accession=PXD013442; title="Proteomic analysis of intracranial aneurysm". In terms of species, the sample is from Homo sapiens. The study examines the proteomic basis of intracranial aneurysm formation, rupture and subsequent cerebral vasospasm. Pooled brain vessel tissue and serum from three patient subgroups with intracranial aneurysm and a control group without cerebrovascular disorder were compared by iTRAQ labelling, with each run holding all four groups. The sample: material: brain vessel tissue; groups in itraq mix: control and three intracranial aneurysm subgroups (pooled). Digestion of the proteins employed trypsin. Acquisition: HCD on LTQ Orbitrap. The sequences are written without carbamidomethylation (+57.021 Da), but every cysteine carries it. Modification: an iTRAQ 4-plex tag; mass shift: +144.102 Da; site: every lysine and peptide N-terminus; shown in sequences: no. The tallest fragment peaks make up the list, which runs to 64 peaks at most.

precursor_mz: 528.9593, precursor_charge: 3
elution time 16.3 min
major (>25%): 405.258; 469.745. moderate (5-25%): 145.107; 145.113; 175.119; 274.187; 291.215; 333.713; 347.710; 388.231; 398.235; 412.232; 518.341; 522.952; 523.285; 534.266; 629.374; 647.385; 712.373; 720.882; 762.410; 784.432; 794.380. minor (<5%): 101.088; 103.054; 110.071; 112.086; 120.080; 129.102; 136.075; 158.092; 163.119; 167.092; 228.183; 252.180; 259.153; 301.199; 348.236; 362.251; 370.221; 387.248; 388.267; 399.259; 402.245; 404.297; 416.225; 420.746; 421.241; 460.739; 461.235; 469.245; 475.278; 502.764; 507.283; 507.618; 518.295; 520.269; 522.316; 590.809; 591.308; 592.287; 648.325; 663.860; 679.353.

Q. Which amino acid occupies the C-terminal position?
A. Lysine [K].

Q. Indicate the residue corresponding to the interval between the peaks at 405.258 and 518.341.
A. They sit 113.083 apart, and that matches leucine or isoleucine (L/I) (residue mass 113.084).

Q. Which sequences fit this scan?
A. NKYEDEINK
Posterior probability: 0.99

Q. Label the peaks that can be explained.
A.
291.22,y1 +K
405.26,y2 +N
518.34,y3 +I
647.39,y4 +E
762.41,y5 +D
663.86,y8(2+) +KYE
259.15,b1 +N
347.71,b3(2+) +KY
412.23,b4(2+) +E
469.75,b5(2+) +D
534.27,b6(2+) +E
590.81,b7(2+) +I
274.19,y1-17
387.25,y2-18
388.23,y2-17
629.37,y4-18
460.74,b5-18(2+)
461.24,b5-17(2+)
522.95,prec-18(3+)
523.29,prec-17(3+)
136.08,imm. Y
591.31,b7(2+)+i

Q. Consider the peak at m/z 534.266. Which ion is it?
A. Assignment for m/z 534.266: b6(2+), i.e. the first 6 residues (NKYEDE), charge 2+.

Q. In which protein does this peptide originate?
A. Keratin, type II cytoskeletal 79 (KRT79, Q5XKE5), residues 232 to 240 (other genes whose proteins hold it: 6).

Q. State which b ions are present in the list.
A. b1, b3, b4, b5, b6 and b7.